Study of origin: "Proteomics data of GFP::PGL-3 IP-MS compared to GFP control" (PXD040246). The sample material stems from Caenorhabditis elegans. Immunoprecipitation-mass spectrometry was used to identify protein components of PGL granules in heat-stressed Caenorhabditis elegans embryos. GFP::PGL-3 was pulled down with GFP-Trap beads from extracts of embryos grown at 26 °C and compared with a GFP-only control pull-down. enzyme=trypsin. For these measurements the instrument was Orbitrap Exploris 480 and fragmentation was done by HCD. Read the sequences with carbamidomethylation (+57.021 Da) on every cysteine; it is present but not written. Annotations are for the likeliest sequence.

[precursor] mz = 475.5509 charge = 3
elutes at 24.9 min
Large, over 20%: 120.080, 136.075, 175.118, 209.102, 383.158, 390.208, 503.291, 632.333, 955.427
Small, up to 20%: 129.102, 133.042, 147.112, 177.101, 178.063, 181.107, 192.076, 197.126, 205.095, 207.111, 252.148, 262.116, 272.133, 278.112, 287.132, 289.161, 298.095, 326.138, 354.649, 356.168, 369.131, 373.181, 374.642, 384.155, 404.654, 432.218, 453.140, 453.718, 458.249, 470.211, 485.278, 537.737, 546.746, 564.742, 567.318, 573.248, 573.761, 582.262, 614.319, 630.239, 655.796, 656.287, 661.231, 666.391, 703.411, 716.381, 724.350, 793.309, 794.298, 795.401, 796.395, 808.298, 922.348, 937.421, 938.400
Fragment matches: [(175.118, "y1+"), (289.161, "y2+"), (390.208, "y3+"), (503.291, "y4+"), (252.148, "y4++"), (632.333, "y5+"), (795.401, "y6+"), (955.427, "y7+"), (546.746, "y8++"), (582.262, "y9++"), (655.796, "y10++"), (262.116, "b3+"), (470.211, "b5+"), (630.239, "b6+"), (793.309, "b7+"), (922.348, "b8+"), (272.133, "y2-NH3+"), (373.181, "y3-NH3+"), (485.278, "y4-H2O+"), (614.319, "y5-H2O+"), (937.421, "y7-H2O+"), (938.400, "y7-NH3+"), (537.737, "y8-H2O++"), (573.761, "y9-NH3++"), (177.101, "internal GF-CO"), (181.107, "internal AH-CO"), (205.095, "internal GF"), (209.102, "internal AH"), (298.095, "internal HC"), (356.168, "internal FAH"), (369.131, "internal AHC"), (453.140, "internal CYE"), (120.080, "immonium F"), (133.042, "immonium C(cam)"), (136.075, "immonium Y")]
Best match: GGFAHCYELTNR [99%]
Modified residues: only the fixed ones | Elemental formula: C61H89N19O19S | Precursor error: +0.4 ppm | Matched intensity: 75% | Protein match: Serine/threonine-protein kinase plk-1 (plk-1, P34331) | Residues: 47-58 | Protein's organism: Caenorhabditis elegans | Stretches of unproven order: none